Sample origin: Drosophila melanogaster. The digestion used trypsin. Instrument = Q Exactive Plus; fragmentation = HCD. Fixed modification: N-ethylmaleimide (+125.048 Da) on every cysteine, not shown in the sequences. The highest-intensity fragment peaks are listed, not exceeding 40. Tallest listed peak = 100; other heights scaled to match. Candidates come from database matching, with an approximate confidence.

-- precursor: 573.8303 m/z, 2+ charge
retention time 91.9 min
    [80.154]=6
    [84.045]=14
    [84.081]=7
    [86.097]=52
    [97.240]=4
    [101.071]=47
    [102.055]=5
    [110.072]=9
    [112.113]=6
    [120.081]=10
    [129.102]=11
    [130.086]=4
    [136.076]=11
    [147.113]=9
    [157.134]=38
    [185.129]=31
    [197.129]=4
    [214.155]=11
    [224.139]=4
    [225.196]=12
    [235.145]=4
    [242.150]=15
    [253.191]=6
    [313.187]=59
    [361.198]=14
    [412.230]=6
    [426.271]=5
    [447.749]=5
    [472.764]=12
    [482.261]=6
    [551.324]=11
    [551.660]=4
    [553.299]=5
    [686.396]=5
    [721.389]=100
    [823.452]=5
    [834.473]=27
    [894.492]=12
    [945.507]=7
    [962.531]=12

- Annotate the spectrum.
  721.389 y7; 313.187 b3; 86.097 immonium L/I; 101.071 immonium Q; 157.134 a2; 185.129 b2; 834.473 y8; 242.150 LQ internal; 361.198 y7^2; 84.045 immonium Q-NH3; 472.764 y9-H2O^2; 962.531 y9; 214.155 LQ-CO internal; 129.102 y1-H2O; 120.081 immonium F; 147.113 y1; 945.507 y9-NH3; 84.081 immonium K-NH3; 482.261 y4; 426.271 b4; 553.299 y5; 130.086 y1-NH3

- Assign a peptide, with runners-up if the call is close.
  {"ALQLPAATSFK": 0.99}

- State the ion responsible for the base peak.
  m/z 721.389 represents y7, namely the last 7 residues (PAATSFK), charge 1+.

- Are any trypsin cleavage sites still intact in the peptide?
  Missed sites: 0.